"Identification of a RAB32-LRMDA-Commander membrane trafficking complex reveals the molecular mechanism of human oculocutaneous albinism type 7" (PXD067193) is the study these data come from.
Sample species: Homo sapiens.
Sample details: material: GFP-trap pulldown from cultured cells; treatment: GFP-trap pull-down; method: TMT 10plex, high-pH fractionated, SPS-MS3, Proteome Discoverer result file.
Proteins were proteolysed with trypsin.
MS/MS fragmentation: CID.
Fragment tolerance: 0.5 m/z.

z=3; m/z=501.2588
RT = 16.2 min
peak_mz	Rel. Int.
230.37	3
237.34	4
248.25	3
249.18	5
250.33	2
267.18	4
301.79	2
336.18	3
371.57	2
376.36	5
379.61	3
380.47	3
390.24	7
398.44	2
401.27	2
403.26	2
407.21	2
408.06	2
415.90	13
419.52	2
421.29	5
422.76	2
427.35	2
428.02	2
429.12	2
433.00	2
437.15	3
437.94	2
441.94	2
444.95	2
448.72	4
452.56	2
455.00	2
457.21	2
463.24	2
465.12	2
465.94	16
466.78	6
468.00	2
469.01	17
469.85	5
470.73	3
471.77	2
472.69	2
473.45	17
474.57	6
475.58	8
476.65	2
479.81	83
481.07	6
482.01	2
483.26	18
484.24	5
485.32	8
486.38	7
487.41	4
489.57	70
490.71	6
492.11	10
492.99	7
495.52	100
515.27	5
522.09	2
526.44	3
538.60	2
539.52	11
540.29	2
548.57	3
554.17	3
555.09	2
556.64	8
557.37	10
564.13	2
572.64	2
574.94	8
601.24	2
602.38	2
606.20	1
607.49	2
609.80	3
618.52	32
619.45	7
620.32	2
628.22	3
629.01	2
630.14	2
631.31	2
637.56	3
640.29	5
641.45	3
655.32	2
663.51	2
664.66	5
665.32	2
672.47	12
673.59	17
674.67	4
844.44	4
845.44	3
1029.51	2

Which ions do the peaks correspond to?
376.36 -> y1+ +K(tmt); 473.45 -> y2+ +P; 415.90 -> y6++; 479.81 -> y7++ +Q; 390.24 -> b4+; 844.44 -> b9+; 1029.51 -> b11+ +GQ; 672.47 -> b7+ or y11++; 495.52 -> p-H2O+++; 474.57 -> y2+ 13C

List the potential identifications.
ASAC(cam)PGQATGQPK(tmt)
Match probability: 99%

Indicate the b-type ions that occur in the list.
b4, b9 and b11.

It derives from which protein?
Rho GTPase-activating protein 29 (ARHGAP29, Q52LW3), residues 1212 to 1224.

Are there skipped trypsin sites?
None were missed.